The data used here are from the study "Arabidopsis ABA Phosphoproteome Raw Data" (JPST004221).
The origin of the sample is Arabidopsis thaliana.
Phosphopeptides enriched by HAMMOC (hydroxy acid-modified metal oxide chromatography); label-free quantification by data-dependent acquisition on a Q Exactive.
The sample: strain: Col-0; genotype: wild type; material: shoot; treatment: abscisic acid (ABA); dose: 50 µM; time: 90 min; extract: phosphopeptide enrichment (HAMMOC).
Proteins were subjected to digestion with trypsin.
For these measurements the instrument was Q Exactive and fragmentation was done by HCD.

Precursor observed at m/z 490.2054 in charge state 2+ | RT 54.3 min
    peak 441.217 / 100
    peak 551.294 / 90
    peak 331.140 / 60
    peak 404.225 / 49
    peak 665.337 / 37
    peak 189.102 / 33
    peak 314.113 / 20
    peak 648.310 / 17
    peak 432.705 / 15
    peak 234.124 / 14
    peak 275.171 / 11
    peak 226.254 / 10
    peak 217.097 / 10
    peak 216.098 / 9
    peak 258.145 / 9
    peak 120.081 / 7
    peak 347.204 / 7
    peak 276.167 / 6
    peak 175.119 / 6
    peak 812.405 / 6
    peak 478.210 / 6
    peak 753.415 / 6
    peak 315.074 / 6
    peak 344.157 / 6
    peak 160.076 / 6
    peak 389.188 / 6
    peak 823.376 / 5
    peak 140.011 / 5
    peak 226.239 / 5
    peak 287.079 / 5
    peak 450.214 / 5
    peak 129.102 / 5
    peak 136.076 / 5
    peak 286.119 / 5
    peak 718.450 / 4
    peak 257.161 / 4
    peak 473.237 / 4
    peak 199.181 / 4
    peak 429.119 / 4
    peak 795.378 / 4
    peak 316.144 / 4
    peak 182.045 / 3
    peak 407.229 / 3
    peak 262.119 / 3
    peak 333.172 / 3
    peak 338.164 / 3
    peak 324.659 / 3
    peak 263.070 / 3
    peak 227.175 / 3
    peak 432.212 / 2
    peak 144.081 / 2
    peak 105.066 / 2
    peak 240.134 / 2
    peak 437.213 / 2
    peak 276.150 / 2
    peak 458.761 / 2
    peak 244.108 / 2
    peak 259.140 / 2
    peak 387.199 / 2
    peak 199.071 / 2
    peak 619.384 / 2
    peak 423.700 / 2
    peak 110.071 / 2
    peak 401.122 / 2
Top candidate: S(ph)FNFGATR (0.99)
Chemical formula: C40H59N12O15P
Calculated monoisotopic mass: 978.3960 Da
Matched intensity: 68%
Measured neutral mass: 978.396 Da
Peak identities: 175.119 y1, 276.167 y2, 347.204 y3, 404.225 y4, 551.294 y5, 276.150 y5^2, 665.337 y6, 333.172 y6^2, 812.405 y7, 315.074 b2, 429.119 b3, 259.140 y2-17, 387.199 y4-17, 648.310 y6-17, 324.659 y6-17^2, 795.378 y7-17, 217.097 b2-98, 331.140 b3-98, 478.210 b4-98, 140.011 a1, 287.079 a2, 401.122 a3, 441.217 prec-98^2, 234.124 int. FN-28, 262.119 int. FN, 120.081 immonium F